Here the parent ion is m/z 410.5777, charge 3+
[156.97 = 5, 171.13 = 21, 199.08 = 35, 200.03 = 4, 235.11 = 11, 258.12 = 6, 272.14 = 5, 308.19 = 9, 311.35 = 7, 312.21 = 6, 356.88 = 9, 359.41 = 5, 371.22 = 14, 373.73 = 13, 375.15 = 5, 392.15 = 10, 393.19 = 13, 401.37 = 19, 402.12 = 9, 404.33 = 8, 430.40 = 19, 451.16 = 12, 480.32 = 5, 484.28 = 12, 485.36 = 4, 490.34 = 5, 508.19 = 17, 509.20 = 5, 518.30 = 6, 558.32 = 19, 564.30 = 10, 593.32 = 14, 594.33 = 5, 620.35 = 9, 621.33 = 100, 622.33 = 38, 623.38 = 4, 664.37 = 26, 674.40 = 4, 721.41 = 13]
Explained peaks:
y2 +PR	272.14
y3 +V	371.22
y4 +L	484.28
y6²⁺ +PM	356.88
y7²⁺ +A	392.15
b5	518.30
b7²⁺ +PM	373.73
b8²⁺ +L	430.40
y5²⁺ or b6²⁺	308.19
y4 13C	485.36
Best match: LHPVAPMLVPR [0.99]
Formula: C57H96N16O12S
Theoretical neutral mass: 1228.7114 Da
Error: -0.1 ppm
Explained intensity: 19%
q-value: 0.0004

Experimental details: The sample was digested using trypsin. Tandem mass spectra were obtained by CID. Fragment m/z values are accurate only to about 0.5.